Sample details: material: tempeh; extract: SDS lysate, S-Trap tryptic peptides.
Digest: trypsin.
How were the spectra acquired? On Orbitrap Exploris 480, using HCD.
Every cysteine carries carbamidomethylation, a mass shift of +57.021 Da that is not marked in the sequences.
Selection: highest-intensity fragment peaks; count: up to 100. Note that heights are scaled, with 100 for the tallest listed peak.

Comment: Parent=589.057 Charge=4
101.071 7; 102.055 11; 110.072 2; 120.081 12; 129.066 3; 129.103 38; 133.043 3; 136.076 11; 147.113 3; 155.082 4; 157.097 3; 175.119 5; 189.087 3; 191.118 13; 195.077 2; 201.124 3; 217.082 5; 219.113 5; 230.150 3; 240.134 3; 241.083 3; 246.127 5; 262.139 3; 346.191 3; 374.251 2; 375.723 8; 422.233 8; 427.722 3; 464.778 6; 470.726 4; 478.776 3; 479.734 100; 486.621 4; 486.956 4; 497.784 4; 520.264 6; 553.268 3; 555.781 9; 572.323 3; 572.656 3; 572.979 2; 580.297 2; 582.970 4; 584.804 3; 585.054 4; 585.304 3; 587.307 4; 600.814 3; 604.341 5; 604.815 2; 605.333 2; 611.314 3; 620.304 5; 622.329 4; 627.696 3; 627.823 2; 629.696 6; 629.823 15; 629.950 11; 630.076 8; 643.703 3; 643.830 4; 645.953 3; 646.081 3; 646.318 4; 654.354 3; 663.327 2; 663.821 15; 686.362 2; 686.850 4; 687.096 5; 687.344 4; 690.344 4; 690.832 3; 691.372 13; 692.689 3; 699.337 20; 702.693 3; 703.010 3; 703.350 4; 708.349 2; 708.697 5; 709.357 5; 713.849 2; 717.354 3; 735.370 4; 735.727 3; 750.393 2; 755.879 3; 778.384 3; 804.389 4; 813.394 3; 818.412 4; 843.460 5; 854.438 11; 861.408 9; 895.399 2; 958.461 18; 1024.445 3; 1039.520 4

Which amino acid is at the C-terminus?
R = arginine.

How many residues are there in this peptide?
It contains 21 residues.

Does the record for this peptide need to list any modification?
No reportable modification.

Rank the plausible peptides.
TKEKLQDIASEAGQYSTEKAR (99%)

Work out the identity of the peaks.
| m/z | ion |
|---|---|
| 101.07 | imm(Q) |
| 102.06 | imm(E) |
| 136.08 | imm(Y) |
| 175.12 | y1 |
| 230.15 | b2 |
| 346.19 | y6²⁺ |
| 374.25 | y3 |
| 422.23 | b7²⁺ |
| 427.72 | y7²⁺ |
| 478.78 | b8²⁺ |
| 520.26 | y9²⁺ |
| 555.78 | y10²⁺ |
| 584.80 | p-NH3⁴⁺ |
| 585.05 | p-NH3⁴⁺ 13C |
| 585.30 | p-NH3⁴⁺ 13C2 |
| 604.34 | y5 |
| 620.30 | y11²⁺ |
| 622.33 | b11²⁺ |
| 663.82 | y12²⁺ |
| 686.36 | b13²⁺ |
| 691.37 | y6 |
| 699.34 | y13²⁺ |
| 703.35 | b19³⁺ |
| 708.70 | y19³⁺ |
| 750.39 | b14²⁺ |
| 755.88 | y14²⁺ |
| 804.39 | y15-H2O²⁺ |
| 813.39 | y15²⁺ |
| 843.46 | b7 |
| 854.44 | y7 |
| 1039.52 | y9 |

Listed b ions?
b2, b7, b8, b11, b13, b14 and b19.

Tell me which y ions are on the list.
y1, y3, y5, y6, y7, y9, y10, y11, y12, y13, y14, y15 and y19.

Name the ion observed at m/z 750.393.
m/z 750.393 is assigned as b14²⁺, that is, the first 14 residues (TKEKLQDIASEAGQ), charge 2+.